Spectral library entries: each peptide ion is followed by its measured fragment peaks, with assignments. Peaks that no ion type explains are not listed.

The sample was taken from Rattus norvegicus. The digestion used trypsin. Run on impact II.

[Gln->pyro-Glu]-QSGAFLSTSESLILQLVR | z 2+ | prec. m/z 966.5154
256.0897|0.11 "b3"
274.1875|0.11 "y2"
327.1296|1.00 "b4"
387.2630|0.07 "y3"
474.1970|0.79 "b5"
515.3271|0.19 "y4"
587.2754|0.14 "b6"
628.4083|0.29 "y5"
656.3052|0.09 "b7-H2O"
674.3032|0.07 "b7"
741.5001|0.20 "y6"
854.5625|0.07 "y7"
941.6146|0.18 "y8"
1070.6476|0.07 "y9"
1157.6691|0.10 "y10"
1258.7390|0.11 "y11"
1345.7603|0.51 "y12"
1458.8304|0.08 "y13"
How sure: 99%

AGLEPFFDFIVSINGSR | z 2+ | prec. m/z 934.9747
214.1543|0.12 "a3"
227.1033|0.08 "int(EP)"
242.1507|0.36 "b3"
245.1280|0.27 "y2-NH3"
300.1522|0.18 "int(GLE)"
319.1766|0.07 "y3"
343.1945|0.11 "a4"
371.1921|0.12 "b4"
392.1925|0.17 "int(PFF)"
410.1698|0.30 "int(FFD)"
416.1871|0.12 "y4-NH3"
433.2144|0.24 "y4"
468.2407|0.15 "b5"
507.2211|0.48 "int(PFFD)"
529.2782|0.06 "y5-NH3"
615.3171|0.09 "b6"
633.3270|0.61 "y6"
732.3953|0.93 "y7"
762.3698|0.10 "b7"
845.4760|0.57 "y8"
992.5441|0.60 "y9"
1107.5763|0.62 "y10"
1254.6464|0.61 "y11"
1401.7222|0.09 "y12"
1498.7646|1.00 "y13"
How sure: 99%

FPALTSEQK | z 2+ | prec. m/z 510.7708
217.1303|0.19 "a2"
245.1310|0.18 "b2"
258.1436|0.08 "y2-NH3"
275.1686|0.17 "y2"
282.1803|0.16 "int(PAL)"
316.1682|0.13 "b3"
318.1319|0.05 "int(TSE)"
404.2169|0.07 "y3"
437.2384|1.00 "y8 2+"
446.1885|0.06 "int(TSEQ)"
491.2463|0.20 "y4"
592.2927|0.52 "y5"
599.3132|0.05 "b6-H2O"
617.3242|0.06 "b6"
687.3725|0.10 "y6-H2O"
705.3754|0.55 "y6"
758.3943|0.09 "y7-H2O"
776.4163|0.97 "y7"
855.4491|0.14 "y8-H2O"
873.4672|0.40 "y8"
How sure: 99%